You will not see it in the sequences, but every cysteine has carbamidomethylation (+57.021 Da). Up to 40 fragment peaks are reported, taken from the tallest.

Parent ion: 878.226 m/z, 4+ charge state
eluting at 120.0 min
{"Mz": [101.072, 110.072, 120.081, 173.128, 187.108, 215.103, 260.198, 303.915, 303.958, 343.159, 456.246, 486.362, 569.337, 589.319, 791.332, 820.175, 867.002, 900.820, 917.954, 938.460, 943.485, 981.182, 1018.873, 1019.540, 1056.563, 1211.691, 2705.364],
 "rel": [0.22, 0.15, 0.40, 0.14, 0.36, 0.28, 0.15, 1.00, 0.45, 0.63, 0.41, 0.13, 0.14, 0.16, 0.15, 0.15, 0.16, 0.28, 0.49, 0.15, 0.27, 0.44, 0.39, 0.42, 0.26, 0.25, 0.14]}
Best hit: DVQIILESCHNQNLLGTILHPNGNITELLLK [high, 90%]
Chemical formula: C154H257N43O48S | Monoisotopic mass: 3508.8712 Da | Intensity explained: 58% | Source protein: Staphylococcal nuclease domain-containing protein 1 (Snd1, Q78PY7) | Protein positions: 260-290 | Organism: Mus musculus | Residues whose order the peaks leave open: D1-V2, E7-L15, T17-H20, P21-E27, L30-K31
Peak assignments:
mz,ion
260.198,y2
486.362,y4
1211.691,y11
867.002,y16^2+
943.485,y25^3+
981.182,y26^3+
1018.873,y27^3+
1056.563,y28^3+
215.103,b2
343.159,b3
456.246,b4
569.337,b5
917.954,b16^2+
187.108,a2
101.072,Q immonium
110.072,H immonium

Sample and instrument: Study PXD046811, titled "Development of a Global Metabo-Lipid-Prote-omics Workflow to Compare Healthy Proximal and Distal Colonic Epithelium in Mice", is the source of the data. Organism(s): Mus musculus. Experimental condition: genotype: wild type; health: healthy. Protease for the digest: trypsin. The mass spectrometer used was Q Exactive HF-X, with HCD as the fragmentation method.